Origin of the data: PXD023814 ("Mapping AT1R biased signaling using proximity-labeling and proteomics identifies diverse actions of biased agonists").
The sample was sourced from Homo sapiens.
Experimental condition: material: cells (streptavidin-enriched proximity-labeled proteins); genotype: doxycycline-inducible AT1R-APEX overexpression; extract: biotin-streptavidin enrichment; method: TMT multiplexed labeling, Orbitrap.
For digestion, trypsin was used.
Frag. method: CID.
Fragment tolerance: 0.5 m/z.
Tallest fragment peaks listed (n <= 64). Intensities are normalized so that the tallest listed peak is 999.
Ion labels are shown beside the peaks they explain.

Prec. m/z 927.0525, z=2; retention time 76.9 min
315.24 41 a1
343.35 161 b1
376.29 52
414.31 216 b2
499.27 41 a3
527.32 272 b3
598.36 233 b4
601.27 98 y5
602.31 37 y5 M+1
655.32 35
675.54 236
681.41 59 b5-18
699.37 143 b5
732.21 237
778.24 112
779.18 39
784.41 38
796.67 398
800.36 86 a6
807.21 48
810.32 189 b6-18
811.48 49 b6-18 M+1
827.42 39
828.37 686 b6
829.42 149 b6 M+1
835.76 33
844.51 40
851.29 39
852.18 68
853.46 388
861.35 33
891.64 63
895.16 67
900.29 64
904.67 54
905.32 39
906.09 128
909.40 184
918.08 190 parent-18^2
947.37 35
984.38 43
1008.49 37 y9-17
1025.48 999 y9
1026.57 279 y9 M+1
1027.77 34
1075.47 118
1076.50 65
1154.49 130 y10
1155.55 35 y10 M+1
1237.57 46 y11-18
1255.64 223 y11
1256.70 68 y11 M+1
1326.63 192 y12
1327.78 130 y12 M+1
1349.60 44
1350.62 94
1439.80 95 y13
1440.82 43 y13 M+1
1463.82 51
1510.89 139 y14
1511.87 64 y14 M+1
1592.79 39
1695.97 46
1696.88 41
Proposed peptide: [TMT6plex]-LALATEPPTESLLLR
Conf.: near certain, 98%
Other possibilities: none
PTMs: a TMT 6/10/11-plex tag on the N-terminus
Elemental formula: C81[13C]4H146N19[15N]O25
Theoretical neutral mass: 1852.0873 Da
Cleavages seen: 7 of 14
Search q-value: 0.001
Neutral mass: 1852.090 Da